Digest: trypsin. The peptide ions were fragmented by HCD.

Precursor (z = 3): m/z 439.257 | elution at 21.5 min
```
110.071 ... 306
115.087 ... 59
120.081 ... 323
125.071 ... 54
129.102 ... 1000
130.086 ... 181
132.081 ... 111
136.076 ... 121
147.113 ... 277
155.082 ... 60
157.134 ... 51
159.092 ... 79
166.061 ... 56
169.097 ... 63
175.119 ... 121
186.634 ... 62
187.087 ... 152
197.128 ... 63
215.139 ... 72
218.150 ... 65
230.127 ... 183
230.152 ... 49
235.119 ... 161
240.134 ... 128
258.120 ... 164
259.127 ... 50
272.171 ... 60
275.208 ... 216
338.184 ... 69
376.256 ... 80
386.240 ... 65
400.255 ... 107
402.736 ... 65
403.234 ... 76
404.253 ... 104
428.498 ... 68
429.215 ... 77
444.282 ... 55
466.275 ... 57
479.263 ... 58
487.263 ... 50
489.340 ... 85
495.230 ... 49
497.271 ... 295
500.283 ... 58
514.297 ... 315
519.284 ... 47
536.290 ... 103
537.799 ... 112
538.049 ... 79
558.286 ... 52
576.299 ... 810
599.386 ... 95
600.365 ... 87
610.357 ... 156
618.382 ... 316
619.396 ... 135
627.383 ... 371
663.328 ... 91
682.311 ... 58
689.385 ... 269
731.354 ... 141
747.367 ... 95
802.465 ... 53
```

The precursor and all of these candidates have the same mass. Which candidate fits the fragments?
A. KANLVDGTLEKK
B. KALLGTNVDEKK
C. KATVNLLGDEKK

C - KATVNLLGDEKK.

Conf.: 99%
Peak assignments: y1-H2O at 129.102, y1-NH3 at 130.086, y1 at 147.113, y2 at 275.208, y3-H2O at 386.240, b4 at 400.255, y3 at 404.253, b5-NH3 at 497.271, b5 at 514.297, y5-H2O at 558.286, y5 at 576.299, a6 at 599.386, b6-NH3 at 610.357, b6 at 627.383, y6 at 689.385, y7 at 802.465